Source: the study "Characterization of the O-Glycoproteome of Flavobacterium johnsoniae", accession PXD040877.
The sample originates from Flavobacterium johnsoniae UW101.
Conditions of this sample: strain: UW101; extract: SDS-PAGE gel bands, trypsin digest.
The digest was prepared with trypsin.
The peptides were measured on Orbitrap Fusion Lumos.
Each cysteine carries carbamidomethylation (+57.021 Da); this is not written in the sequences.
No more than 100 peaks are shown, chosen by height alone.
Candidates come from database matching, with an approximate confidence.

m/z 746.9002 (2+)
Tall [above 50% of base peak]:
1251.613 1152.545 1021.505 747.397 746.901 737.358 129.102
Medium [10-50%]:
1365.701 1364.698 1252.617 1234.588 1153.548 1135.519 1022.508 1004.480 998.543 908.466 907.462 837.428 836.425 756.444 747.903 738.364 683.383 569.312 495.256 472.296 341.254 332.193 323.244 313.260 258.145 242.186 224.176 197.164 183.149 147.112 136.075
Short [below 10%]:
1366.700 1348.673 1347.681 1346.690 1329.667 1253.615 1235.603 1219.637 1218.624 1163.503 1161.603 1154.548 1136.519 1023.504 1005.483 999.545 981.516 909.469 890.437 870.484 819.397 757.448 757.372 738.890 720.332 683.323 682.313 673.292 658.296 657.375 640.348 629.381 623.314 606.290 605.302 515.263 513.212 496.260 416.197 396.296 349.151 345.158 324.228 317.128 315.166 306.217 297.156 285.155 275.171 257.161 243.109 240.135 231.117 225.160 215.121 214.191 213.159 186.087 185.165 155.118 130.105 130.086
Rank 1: KLVMNAVNQYGQK, 99%
Modified residues: none
Monoisotopic mass: 1491.7868 Da
Precursor mass error: -0.6 ppm
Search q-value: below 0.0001
Protein match: Candidate dextranase Glycoside hydrolase family 66 (Fjoh_4431, A5FBI2)
Protein positions: 330-342
Taxon: Flavobacterium johnsoniae
Residues whose order the peaks leave open: none
Peak annotations:
  129.102 y1-H2O
  1152.545 y10
  1251.613 y11
  1021.505 y9
  746.901 precursor 2+
  747.397 precursor 2+ M+1
  737.358 y6
  1153.548 y10 M+1
  1252.617 y11 M+1
  907.462 y8
  836.425 y7
  332.193 y3
  1022.508 y9 M+1
  495.256 y4
  1364.698 y12
  341.254 b3
  738.364 y6 M+1
  1365.701 y12 M+1
  323.244 b3-H2O
  837.428 y7 M+1
  242.186 b2
  908.466 y8 M+1
  147.112 y1
  472.296 b4
  1135.519 y10-NH3
  756.444 b7
  1004.480 y9-NH3
  1234.588 y11-NH3
  224.176 b2-H2O
  313.260 a3
  747.903 precursor 2+ M+2
  998.543 b9
  258.145 y2-NH3
  136.075 immonium Y
  569.312 b5-NH3
  1253.615 y11 M+2
  214.191 a2
  623.314 y5
  720.332 y6-NH3
  657.375 b6
  1154.548 y10 M+2
  257.161 y2-H2O
  1347.681 y12-NH3
  606.290 y5-NH3
  416.197 int. VMNA
  130.086 y1-NH3
  1023.504 y9 M+2
  243.109 int. NQ
  999.545 b9 M+1
  317.128 int. MNA
  324.228 b3-NH3
  1218.624 b11
  225.160 b2-NH3
  640.348 b6-NH3
  757.448 b7 M+1
  1161.603 b10
  185.165 int. LV-CO
  870.484 b8
  1005.483 y9-NH3 M+1
  1366.700 y12 M+2
  213.159 int. LV
  1136.519 y10-NH3 M+1
  496.260 y4 M+1
  130.105 y1-H2O M+1
  345.158 int. VMN
  285.155 int. NAV
  275.171 y2
  629.381 a6
  1348.673 y12-NH3 M+1
  890.437 y8-NH3
  349.151 int. QYG
  1219.637 b11 M+1
  231.117 int. VM
  315.166 y3-NH3
  186.087 int. NA
  819.397 y7-NH3
  1346.690 b12
  1329.667 b12-NH3
  909.469 y8 M+2
  981.516 b9-NH3